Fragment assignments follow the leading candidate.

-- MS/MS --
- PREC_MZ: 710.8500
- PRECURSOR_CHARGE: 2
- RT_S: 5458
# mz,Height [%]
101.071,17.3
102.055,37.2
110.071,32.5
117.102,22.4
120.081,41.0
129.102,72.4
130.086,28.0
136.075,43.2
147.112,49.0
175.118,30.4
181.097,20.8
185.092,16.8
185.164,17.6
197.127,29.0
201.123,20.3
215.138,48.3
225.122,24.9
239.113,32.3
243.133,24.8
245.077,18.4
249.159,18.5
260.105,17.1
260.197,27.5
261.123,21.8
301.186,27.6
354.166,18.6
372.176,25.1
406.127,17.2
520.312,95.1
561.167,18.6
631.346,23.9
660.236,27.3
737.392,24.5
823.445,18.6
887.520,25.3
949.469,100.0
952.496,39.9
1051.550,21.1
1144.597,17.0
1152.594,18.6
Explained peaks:
| m/z | ion |
|---|---|
| 101.071 | Imm-Q |
| 110.071 | Imm-H |
| 129.102 | y1-H2O |
| 130.086 | y1-NH3 |
| 136.075 | Imm-Y |
| 147.112 | y1 |
| 239.113 | b2 |
| 260.197 | y2 |
| 520.312 | y4 |
| 561.167 | b5 |
| 631.346 | y5-NH3 |
| 660.236 | b6 |
Suggested sequence: THC[Trioxidation]GNVLQPYLK - 85%; else something unlisted - 15%
Chemical formula: C61H97N17O20S
Bonds covered: 6 of 11
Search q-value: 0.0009
Protein match: Phytanoyl-CoA hydroxylase-interacting protein (Phyhip, Q8K0S0)
Location: 154-165
Species: Mus musculus

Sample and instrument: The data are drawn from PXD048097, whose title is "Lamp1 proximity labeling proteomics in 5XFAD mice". The sample under study is from Mus musculus. Recorded for this sample: treatment: proximity labeling with Lamp1 bait. The peptides come from proteins digested with trypsin. Run on Q Exactive, fragmented with HCD.